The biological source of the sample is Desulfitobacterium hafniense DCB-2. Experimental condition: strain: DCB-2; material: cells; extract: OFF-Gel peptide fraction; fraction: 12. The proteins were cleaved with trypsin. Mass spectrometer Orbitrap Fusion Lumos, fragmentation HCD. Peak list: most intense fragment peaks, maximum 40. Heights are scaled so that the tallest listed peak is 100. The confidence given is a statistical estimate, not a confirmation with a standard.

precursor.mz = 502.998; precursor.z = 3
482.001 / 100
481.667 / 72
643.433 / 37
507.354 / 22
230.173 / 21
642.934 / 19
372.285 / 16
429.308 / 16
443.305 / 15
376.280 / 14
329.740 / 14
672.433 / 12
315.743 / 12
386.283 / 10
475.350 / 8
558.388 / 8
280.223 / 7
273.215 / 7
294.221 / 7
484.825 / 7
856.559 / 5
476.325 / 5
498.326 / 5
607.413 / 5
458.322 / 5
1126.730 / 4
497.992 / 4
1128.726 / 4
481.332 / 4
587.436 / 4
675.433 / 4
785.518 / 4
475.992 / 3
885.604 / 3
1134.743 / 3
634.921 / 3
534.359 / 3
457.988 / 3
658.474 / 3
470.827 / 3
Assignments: y1 = 376.280; y2 = 475.350; b1 = 587.436; b1++ = 294.221; b2 = 658.474; b2++ = 329.740; b3++ = 386.283; b4 = 885.604; b4++ = 443.305; y2-NH3 = 458.322; y3-CH4SO = 558.388; y4-CH4SO = 672.433; y5-CH4SO = 785.518; y6-CH4SO = 856.559; parent-CH4SO+++ = 481.667; tag ion = 230.173; parent-CH4SO+++ iso1 = 482.001
Proposed sequence: [TMT6plex]-K[TMT6plex]AINM[Oxidation]VK[TMT6plex] (confidence 99%)
Theoretical neutral mass: 1505.9572 Da
Matched intensity: 61%
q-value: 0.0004
Order not fixed by the main ion series: none